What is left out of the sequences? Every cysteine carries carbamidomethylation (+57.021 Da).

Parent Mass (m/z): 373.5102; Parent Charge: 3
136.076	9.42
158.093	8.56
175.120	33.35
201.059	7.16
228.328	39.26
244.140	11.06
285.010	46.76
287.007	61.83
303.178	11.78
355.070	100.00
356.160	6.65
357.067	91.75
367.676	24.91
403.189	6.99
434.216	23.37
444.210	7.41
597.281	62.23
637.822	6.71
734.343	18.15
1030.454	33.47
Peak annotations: 175.120 (y1 +R); 303.178 (y2 +Q); 434.216 (y3 +M); 597.281 (y4 +Y); 734.343 (y5 +H); 367.676 (y5++); 403.189 (y6++ +A); 158.093 (y1-NH3); 1030.454 (y8-NH3); 136.076 (immonium Y)
Leading candidate: AQNAHYMQR
Confidence in the match: almost certain
Mods: none
Chemical formula: C46H71N17O14S
Theoretical neutral mass: 1117.5087 Da
Mass error: +0.1 ppm
Share of listed intensity explained: 38%
Bond coverage: 6 of 8
From protein: PilC2 (pilC2, B6SE68)
Protein positions: 289-297

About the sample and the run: The sample originates from Kingella kingae PYKK081. Recorded for this sample: strain: KK03; genotype: wild type; material: purified type IV pili; medium: chocolate agar. Proteolysis was carried out with trypsin. Instrument used: Orbitrap Exploris 480.